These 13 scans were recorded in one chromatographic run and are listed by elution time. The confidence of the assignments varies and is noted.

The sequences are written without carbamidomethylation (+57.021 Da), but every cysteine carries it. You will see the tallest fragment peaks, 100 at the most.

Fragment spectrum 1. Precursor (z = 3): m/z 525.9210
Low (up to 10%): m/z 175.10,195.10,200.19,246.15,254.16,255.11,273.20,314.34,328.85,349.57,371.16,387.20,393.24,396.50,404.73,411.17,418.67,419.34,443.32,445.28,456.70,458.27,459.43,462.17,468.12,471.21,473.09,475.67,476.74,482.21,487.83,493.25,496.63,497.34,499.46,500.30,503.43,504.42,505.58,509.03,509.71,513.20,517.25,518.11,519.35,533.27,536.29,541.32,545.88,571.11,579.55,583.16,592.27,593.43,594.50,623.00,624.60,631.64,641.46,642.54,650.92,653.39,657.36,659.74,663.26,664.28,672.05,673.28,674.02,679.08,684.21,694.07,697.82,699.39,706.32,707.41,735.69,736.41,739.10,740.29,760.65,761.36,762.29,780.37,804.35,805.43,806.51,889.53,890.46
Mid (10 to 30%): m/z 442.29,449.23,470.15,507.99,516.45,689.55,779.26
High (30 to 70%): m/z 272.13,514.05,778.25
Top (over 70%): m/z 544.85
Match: HNPETLSRDVLTR with a calcium ion in place of two protons (+37.947 Da) (unlocalised)
Est. probability: 90%
Protein's organism: Trypanosoma brucei
Annotation:
- y3-H2O, 371.16
- y8^2, 499.46
- b9^2, 544.85

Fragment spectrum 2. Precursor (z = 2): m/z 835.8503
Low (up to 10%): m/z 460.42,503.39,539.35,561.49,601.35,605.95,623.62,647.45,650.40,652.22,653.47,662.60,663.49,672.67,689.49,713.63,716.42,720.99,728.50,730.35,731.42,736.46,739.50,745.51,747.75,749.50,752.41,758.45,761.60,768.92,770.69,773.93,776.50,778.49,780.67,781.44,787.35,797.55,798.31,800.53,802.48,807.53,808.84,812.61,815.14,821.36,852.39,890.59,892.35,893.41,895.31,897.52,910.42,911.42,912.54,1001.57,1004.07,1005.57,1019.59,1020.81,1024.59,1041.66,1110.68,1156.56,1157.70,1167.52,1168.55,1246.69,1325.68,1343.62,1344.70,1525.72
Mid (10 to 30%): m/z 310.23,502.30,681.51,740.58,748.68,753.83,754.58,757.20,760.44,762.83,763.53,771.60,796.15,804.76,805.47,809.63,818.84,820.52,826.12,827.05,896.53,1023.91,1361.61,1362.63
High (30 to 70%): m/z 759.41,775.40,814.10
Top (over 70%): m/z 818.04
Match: GTGLWDEDHVNDYK and a sodium ion in place of a proton (+21.982 Da), position not fixed by the fragments
Est. probability: 90%
Protein's organism: Trypanosoma brucei
Annotation:
- y2, 310.23
- y4, 539.35
- b12^2, 681.51
- y12^2, 757.20
- y6-NH3, 758.45
- b7, 759.41
- b7 M+1, 760.44
- b13^2, 762.83
- y6, 775.40
- y6 M+1, 776.50
- b8, 896.53
- b8 M+1, 897.52
- y7, 912.54
- y9, 1156.56
- y9 M+1, 1157.70
- b11, 1246.69
- b12-H2O, 1343.62
- b12, 1361.61
- b12 M+1, 1362.63

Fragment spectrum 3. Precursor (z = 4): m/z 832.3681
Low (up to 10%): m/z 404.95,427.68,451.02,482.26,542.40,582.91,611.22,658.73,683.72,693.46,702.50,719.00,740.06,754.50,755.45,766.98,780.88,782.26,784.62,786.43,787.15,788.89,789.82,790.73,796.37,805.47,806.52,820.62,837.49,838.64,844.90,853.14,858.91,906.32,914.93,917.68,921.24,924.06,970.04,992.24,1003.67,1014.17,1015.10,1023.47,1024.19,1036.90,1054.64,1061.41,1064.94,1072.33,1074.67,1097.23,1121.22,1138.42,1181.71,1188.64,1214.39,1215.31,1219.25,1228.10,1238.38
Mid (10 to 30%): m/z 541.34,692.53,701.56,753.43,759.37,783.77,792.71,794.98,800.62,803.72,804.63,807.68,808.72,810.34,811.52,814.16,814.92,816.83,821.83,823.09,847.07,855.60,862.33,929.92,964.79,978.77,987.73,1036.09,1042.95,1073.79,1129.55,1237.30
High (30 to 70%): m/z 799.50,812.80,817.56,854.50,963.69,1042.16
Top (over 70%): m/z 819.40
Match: DRGVLPDTPTETADVDKDPTTSDGSVHYDGK + a calcium ion in place of two protons (+37.947 Da) (site open)
Est. probability: 90%
Protein's organism: Trypanosoma brucei
Annotation:
- y4, 482.26
- b5, 541.34
- b5 M+1, 542.40
- y13^2, 701.56
- b7, 753.43
- b7 M+1, 754.50
- y15^2, 823.09
- b8-NH3, 837.49
- b8, 854.50
- b8 M+1, 855.60
- y8, 862.33
- y17^2, 929.92
- b18^2, 963.69
- y18^2, 987.73
- b29^3, 1042.16
- y20^2, 1073.79
- y21^2, 1138.42
- b11, 1181.71
- y22^2, 1188.64
- y23^2, 1237.30

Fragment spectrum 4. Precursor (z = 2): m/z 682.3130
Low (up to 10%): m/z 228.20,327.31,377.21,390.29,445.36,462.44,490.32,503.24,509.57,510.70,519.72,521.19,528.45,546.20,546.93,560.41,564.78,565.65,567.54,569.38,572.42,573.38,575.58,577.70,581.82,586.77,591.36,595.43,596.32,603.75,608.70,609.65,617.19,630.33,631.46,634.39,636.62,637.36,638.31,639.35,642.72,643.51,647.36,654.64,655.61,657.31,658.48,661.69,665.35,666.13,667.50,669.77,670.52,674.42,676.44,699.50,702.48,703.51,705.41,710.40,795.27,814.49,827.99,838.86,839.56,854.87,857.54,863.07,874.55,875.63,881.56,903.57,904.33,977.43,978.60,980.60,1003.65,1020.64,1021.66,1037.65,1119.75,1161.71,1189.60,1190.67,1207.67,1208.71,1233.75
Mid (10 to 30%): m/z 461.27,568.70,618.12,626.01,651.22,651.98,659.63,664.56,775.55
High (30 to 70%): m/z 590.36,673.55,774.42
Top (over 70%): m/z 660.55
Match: INVYFDEATGGR, carrying a sodium ion in place of a proton (+21.982 Da) at an undetermined site
Est. probability: 90%
Protein's organism: Trypanosoma brucei
Annotation:
- b2, 228.20
- b3, 327.31
- y4, 390.29
- y5, 461.27
- b4, 490.32
- y10^2, 568.70
- y6-H2O, 572.42
- y6, 590.36
- y6 M+1, 591.36
- y11^2, 626.01
- prec-H2O^2, 673.55
- y7-NH3, 710.40
- b6, 774.42
- b6 M+1, 775.55
- b7, 903.57
- b11, 1189.60
- b11 M+1, 1190.67

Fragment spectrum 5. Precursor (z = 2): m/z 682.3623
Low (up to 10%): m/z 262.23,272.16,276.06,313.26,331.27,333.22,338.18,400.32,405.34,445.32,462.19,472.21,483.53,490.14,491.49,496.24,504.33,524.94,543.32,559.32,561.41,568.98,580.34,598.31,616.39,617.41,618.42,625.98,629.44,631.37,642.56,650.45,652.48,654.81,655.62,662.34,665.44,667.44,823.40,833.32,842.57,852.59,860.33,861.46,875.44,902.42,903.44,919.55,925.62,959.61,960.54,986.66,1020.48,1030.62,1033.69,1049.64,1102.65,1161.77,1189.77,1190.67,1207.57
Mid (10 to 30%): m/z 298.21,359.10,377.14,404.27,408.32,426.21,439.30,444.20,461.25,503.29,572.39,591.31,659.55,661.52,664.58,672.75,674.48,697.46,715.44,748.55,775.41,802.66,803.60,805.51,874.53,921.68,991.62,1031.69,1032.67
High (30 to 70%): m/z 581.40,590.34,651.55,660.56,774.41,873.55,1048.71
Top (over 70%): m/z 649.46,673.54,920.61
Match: TTLGAN[Deamidated]GVPITYR
Est. probability: 99%
Modified residues: deamidation on N6 | Formula: C60H98N16O20 | Share of listed intensity explained: 44% | Protein's organism: Trypanosoma brucei
Annotation:
- b3-H2O, 298.21
- y2, 338.18
- b5-H2O, 426.21
- y3, 439.30
- b5, 444.20
- b5 M+1, 445.32
- y10^2, 524.94
- b6, 559.32
- y11^2, 581.40
- b7-H2O, 598.31
- b7, 616.39
- y5, 649.46
- y5 M+1, 650.45
- prec-H2O^2, 673.54
- b8-H2O, 697.46
- b8, 715.44
- y6, 748.55
- y7, 805.51
- y8, 920.61
- y8 M+1, 921.68
- b10, 925.62
- y9, 991.62
- y10-H2O, 1030.62
- y10, 1048.71
- y10 M+1, 1049.64
- y11, 1161.77
- b12, 1189.77
- b12 M+1, 1190.67

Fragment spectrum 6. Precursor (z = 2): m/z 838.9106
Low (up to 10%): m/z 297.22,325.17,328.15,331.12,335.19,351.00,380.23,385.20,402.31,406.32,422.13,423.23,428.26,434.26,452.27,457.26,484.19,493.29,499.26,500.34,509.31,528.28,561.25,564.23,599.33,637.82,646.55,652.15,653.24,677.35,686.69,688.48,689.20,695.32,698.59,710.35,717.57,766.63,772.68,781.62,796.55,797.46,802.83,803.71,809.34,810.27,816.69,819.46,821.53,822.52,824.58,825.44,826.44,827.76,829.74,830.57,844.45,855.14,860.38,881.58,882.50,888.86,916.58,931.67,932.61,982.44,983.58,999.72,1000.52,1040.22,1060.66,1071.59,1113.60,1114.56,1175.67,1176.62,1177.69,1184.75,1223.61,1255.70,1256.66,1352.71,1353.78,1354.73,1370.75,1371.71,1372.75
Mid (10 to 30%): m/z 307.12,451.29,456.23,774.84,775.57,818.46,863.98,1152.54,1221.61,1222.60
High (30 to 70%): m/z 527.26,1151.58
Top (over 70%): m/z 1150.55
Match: AGPVMAPATGFIAAN[Deamidated]CK
Est. probability: 99%
Modified residues: deamidation on N15 | Formula: C73H117N19O22S2 | Share of listed intensity explained: 57% | Protein's organism: Trypanosoma brucei
Annotation:
- a4, 297.22
- y2, 307.12
- b4, 325.17
- y3, 422.13
- y3 M+1, 423.23
- a5, 428.26
- b5, 456.23
- b5 M+1, 457.26
- y4, 493.29
- a6, 499.26
- b6-H2O, 509.31
- b6, 527.26
- b6 M+1, 528.28
- y5, 564.23
- b8, 695.32
- y15^2, 774.84
- b9, 796.55
- b11, 1000.52
- b12, 1113.60
- b12 M+1, 1114.56
- y11, 1150.55
- y11 M+1, 1151.58
- b13, 1184.75
- y12, 1221.61
- y12 M+1, 1222.60
- b14, 1255.70
- b14 M+1, 1256.66
- y13 or b15-H2O, 1352.71
- b15, 1370.75
- b15 M+1, 1371.71

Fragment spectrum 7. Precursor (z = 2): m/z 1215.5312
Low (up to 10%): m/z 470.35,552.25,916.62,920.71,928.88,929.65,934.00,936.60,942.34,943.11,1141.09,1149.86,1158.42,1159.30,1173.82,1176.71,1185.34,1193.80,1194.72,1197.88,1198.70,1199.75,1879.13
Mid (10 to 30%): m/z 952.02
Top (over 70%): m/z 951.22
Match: DLWDPATYGSSNANSNASSPPTR + a sodium ion in place of a proton (+21.982 Da) (site open)
Est. probability: 40%
Annotation:
- y4, 470.35
- b4, 552.25
- y9, 916.62
- y12-NH3, 1198.70
- y12-NH3 M+1, 1199.75

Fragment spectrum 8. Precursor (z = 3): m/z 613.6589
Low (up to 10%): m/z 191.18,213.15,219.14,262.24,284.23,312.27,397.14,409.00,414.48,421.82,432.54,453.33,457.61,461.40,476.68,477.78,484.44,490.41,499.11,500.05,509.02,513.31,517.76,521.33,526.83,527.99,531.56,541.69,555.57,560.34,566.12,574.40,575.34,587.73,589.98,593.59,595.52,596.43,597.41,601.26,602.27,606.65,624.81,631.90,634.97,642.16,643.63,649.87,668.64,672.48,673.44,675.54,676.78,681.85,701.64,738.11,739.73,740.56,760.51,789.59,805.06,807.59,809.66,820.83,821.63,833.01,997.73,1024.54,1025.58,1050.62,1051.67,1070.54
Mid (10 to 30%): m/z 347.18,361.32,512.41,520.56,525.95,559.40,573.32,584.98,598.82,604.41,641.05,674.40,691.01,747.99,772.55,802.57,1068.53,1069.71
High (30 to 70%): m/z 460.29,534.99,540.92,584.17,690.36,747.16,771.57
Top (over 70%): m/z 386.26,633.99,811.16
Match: AFQLLVSDTAPDVVVSR plus a sodium ion in place of a proton (+21.982 Da), site not determined
Est. probability: 90%
Protein's organism: Trypanosoma brucei
Annotation:
- a2, 191.18
- b2, 219.14
- y2, 262.24
- b3, 347.18
- y3, 361.32
- y7^2, 386.26
- y8^2, 421.82
- y4 or b4, 460.29
- b10-H2O^2, 525.95
- b10^2, 534.99
- y10^2, 540.92
- y5, 559.40
- y5 M+1, 560.34
- b5, 573.32
- y11^2, 584.17
- y12^2, 633.99
- b12^2, 641.05
- b6, 672.48
- b6 M+1, 673.44
- y6, 674.40
- y6 M+1, 675.54
- y13^2 or b13^2, 690.36
- y14^2, 747.16
- y7, 771.57
- y7 M+1, 772.55
- y15^2, 811.16
- b10, 1068.53
- b10 M+1, 1069.71

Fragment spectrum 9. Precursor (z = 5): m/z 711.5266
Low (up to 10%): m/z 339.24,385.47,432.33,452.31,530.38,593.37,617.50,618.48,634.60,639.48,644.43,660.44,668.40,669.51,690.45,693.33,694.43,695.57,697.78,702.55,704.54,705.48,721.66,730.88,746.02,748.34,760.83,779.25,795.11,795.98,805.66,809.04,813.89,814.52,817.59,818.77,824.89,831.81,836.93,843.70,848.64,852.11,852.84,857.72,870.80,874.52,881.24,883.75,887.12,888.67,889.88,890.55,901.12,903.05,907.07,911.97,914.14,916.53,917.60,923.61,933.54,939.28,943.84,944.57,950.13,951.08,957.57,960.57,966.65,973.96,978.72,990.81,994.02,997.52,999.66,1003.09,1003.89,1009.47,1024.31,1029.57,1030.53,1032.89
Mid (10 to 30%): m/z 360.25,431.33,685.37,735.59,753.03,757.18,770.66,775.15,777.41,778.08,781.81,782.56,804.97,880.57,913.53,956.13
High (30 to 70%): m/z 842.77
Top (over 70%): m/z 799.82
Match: KYEDGPPELLDRPEDGWDGSEEIALSSVAGAGR + a calcium ion in place of two protons (+37.947 Da) (site open)
Est. probability: 90%
Protein's organism: Trypanosoma brucei
Annotation:
- y4, 360.25
- y5, 431.33
- y5 M+1, 432.33
- y6, 530.38
- b5, 593.37
- b6, 690.45
- b13^2, 775.15
- y23^3, 804.97
- y9, 817.59
- y24^3, 842.77
- b22^3, 852.11
- b9, 1029.57
- b9 M+1, 1030.53

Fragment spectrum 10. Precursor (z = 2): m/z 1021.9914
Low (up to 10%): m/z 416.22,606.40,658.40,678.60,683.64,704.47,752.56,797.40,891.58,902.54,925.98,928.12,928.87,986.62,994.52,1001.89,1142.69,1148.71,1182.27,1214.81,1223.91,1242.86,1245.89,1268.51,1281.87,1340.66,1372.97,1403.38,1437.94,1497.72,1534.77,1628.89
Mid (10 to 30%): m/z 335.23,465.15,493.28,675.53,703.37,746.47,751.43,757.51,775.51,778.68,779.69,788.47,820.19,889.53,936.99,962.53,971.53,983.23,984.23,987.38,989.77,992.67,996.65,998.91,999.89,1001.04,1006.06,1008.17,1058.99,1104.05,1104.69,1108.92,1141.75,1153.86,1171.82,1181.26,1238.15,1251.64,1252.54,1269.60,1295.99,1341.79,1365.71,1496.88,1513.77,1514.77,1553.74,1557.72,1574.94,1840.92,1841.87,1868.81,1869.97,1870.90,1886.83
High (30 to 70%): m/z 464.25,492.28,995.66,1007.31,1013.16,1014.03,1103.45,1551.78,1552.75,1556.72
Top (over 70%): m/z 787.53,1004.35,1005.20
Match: GLGLEPNAQSYVNMMLGAR plus a sodium ion in place of a proton (+21.982 Da), site not determined
Est. probability: 90%
Protein's organism: Trypanosoma brucei
Annotation:
- y4, 416.22
- a5, 464.25
- b5, 492.28
- b5 M+1, 493.28
- b7, 703.37
- b7 M+1, 704.47
- a8, 746.47
- y8, 891.58
- b9, 902.54
- y17^2, 936.99
- b10-H2O, 971.53
- prec-H2O^2, 1013.16
- y10, 1141.75
- y10 M+1, 1142.69
- b12, 1251.64
- b12 M+1, 1252.54
- y11, 1269.60
- y12, 1340.66
- b13, 1365.71
- y14, 1551.78
- y14 M+1, 1552.75
- b18, 1868.81
- b18 M+1, 1869.97

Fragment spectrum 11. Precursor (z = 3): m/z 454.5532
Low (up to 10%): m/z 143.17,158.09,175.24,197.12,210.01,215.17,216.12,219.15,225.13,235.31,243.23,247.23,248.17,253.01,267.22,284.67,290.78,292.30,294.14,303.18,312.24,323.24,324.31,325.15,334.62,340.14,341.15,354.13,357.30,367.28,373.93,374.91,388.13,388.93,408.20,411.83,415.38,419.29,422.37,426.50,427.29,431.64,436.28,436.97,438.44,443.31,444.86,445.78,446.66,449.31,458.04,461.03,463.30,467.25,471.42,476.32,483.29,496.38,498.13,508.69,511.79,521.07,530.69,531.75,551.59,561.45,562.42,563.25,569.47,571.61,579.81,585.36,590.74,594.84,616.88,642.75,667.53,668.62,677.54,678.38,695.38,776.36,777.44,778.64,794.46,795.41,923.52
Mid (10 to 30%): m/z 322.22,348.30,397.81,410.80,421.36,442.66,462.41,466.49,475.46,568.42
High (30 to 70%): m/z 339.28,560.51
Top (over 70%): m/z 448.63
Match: ELGLEDVFVFR plus a calcium ion in place of two protons (+37.947 Da), site not determined
Est. probability: 90%
Protein's organism: Trypanosoma brucei
Annotation:
- y1, 175.24
- a2, 215.17
- y2, 322.22
- b6-H2O^2, 339.28
- b6^2, 348.30
- b7^2, 397.81
- y6^2, 410.80
- y3, 421.36
- y3 M+1, 422.37
- prec-H2O^3, 448.63
- b8-H2O^2, 462.41
- y7-H2O^2, 466.49
- b8^2, 471.42
- y7^2, 475.46
- y9^2, 560.51
- y4, 568.42
- y4 M+1, 569.47
- y10^2, 616.88
- y5, 667.53

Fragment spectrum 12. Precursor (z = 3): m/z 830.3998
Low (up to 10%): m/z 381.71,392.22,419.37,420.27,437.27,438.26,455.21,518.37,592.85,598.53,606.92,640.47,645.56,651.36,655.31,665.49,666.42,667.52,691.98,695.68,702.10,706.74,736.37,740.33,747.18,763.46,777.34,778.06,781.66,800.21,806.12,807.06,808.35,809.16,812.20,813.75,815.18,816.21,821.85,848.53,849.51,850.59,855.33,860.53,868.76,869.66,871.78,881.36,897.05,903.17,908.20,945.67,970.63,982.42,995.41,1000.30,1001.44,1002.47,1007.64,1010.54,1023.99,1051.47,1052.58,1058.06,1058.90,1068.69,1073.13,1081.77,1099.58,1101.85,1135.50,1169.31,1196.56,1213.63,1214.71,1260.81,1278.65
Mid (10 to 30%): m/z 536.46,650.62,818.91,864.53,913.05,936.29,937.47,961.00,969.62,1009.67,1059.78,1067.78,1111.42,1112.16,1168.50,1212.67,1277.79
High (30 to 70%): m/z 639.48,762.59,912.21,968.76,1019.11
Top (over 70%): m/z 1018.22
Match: unidentified

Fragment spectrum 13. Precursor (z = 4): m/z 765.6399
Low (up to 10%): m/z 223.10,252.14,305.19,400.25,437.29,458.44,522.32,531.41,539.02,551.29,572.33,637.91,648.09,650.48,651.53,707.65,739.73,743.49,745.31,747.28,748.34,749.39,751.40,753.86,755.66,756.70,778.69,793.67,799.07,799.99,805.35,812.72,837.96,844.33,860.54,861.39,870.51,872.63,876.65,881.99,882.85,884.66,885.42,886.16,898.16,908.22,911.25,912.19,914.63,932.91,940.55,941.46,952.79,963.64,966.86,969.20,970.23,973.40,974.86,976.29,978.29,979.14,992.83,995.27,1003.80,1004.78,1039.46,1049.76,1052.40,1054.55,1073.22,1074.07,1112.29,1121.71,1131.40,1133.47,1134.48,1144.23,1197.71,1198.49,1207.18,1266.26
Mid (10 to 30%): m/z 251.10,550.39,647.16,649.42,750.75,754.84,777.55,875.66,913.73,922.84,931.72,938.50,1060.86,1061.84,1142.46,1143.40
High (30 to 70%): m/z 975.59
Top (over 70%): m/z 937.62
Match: none found

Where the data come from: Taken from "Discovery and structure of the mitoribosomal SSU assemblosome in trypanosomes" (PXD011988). Sample: Trypanosoma brucei brucei TREU927. Affinity-purified small subunit assembly intermediate of the Trypanosoma brucei mitochondrial ribosome was analysed by LC-MS/MS to inventory mitoribosomal proteins and maturation factors. The inventory supported a cryo-EM structure. No comparison groups are designed. Reduction (TCEP), alkylation (iodoacetamide), Lys-C and trypsin digestion, Sep-Pak tC18 cleanup; LC-MS/MS on LTQ Orbitrap Elite, 120,000 resolution MS1, ion trap fragmentation. Experimental condition: strain: TREU927; material: affinity-purified mitoribosomal small subunit assembly intermediate. Protein cleavage by trypsin. Acquired on LTQ Orbitrap Elite. Fragments were measured at unit resolution, so match them within 0.5 m/z.